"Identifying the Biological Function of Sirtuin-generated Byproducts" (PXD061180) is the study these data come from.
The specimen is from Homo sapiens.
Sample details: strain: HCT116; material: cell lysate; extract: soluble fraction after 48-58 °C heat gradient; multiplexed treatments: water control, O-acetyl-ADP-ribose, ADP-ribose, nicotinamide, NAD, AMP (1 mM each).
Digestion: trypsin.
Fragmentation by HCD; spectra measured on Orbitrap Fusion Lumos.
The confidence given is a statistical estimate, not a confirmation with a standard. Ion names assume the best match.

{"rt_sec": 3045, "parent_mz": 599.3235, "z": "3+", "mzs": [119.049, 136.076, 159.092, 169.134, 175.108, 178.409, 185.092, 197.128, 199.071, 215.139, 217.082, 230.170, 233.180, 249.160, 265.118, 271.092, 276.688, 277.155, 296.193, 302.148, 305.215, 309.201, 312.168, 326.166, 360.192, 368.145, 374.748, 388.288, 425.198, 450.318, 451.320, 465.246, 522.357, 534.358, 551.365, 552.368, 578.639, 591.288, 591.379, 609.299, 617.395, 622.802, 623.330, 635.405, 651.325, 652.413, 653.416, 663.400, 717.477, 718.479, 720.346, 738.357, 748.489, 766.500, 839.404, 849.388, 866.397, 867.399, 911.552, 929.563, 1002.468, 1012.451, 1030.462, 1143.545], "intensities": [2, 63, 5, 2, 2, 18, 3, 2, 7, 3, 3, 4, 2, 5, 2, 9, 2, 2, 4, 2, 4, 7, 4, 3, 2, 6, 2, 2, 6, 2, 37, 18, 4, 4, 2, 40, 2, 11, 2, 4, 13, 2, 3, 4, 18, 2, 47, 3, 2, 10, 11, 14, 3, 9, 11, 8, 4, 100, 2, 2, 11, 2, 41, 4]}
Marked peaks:
ion	m/z
immonium Y	136.076
immonium W	159.092
LT-H2O internal	197.128
SE-H2O internal	199.071
LT internal	215.139
SE internal	217.082
YL-CO internal	249.160
y_2++	276.688
YL internal	277.155
whole tag	305.215
y_4-H2O++	374.748
y_1+	451.320
b_1+	465.246
y_2-H2O+	534.358
y_2+	552.368
a_2+	623.330
y_3-H2O+	635.405
b_2+	651.325
y_3+	653.416
b_3-H2O+	720.346
b_3+	738.357
y_4-H2O+	748.489
y_4+	766.500
a_4+	839.404
b_4-H2O+	849.388
b_4+	867.399
y_5-H2O+	911.552
y_5+	929.563
a_5+	1002.468
b_5-H2O+	1012.451
b_5+	1030.462
b_6+	1143.545
Putative peptide: (tmtpro)-C(cam)WSEYLTTK(tmtpro) 99%
Modified residues: a TMTpro tag on the N-terminus, carbamidomethylation on C1 and a TMTpro tag on K9 | Mass error: +0.8 ppm | Observed mass: 1794.949 Da | Cleavage: one end was not made by the enzyme | Stretches of unproven order: none